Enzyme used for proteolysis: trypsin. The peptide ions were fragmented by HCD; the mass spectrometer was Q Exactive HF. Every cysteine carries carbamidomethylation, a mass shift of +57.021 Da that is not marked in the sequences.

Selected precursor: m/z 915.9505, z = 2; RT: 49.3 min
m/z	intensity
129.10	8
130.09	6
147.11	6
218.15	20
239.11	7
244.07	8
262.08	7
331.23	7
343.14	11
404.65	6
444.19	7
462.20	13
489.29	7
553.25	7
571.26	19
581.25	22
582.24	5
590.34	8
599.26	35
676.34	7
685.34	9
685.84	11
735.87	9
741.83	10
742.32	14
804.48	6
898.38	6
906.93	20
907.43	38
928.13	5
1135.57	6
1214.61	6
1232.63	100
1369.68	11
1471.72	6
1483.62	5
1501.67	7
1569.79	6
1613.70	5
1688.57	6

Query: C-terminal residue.
K = lysine.

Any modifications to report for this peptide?
Modifications to report: none.

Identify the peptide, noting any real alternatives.
1. CTVTHPESDTLTGTIAK: confident, 99%

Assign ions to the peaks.
129.10 → y1-H2O
130.09 → y1-NH3
147.11 → y1
218.15 → y2
239.11 → internal TH
244.07 → b2-H2O
262.08 → b2
331.23 → y3
343.14 → b3-H2O
444.19 → b4-H2O
462.20 → b4
489.29 → y5
571.26 → a5
581.25 → b5-H2O
590.34 → y6
599.26 → b5
676.34 → y13-H2O^2
685.34 → y13^2
685.84 → y13^2 iso1
735.87 → y14^2
741.83 → b14-H2O^2
742.32 → b14-H2O^2 iso1
804.48 → y8
906.93 → parent-H2O^2
907.43 → parent-NH3^2
1135.57 → y11
1214.61 → y12-H2O
1232.63 → y12
1369.68 → y13
1569.79 → y15
1613.70 → b15

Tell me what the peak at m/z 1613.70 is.
m/z 1613.70 is assigned as b15, that is, the first 15 residues (CTVTHPESDTLTGTI), charge 1+.

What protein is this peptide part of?
Igh protein (Igh, Q8VCX4, Mus musculus), residues 340 to 356; number of other genes with the same peptide: 4.

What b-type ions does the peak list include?
b2, b4, b5 and b15.

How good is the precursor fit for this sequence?
Taking 915.9487 as the calculated m/z, the error equals +1.9 ppm.